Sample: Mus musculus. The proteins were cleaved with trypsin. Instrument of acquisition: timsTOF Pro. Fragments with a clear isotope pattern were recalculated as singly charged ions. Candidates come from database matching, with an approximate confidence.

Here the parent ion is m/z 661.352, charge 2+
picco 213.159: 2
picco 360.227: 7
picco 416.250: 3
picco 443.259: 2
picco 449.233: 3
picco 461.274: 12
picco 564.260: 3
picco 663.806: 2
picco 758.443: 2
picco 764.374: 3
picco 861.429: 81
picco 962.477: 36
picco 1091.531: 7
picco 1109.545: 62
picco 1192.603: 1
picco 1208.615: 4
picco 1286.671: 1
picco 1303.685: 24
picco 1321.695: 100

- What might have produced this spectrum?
  LVFTPK[Lactyl]DGSSAK - 0.90

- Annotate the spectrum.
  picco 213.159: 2 [b(2)]
picco 360.227: 7 [b(3)]
picco 416.250: 3 [?]
picco 443.259: 2 [b(4)-H2O]
picco 449.233: 3 [y(5)]
picco 461.274: 12 [b(4)]
picco 564.260: 3 [y(6)]
picco 663.806: 2 [?]
picco 758.443: 2 [b(6)]
picco 764.374: 3 [y(7)]
picco 861.429: 81 [y(8)]
picco 962.477: 36 [y(9)]
picco 1091.531: 7 [y(10)-H2O]
picco 1109.545: 62 [y(10)]
picco 1192.603: 1 [?]
picco 1208.615: 4 [y(11)]
picco 1286.671: 1 [?]
picco 1303.685: 24 [?]
picco 1321.695: 100 [precursor]

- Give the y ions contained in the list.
  y5, y6, y7, y8, y9, y10 and y11.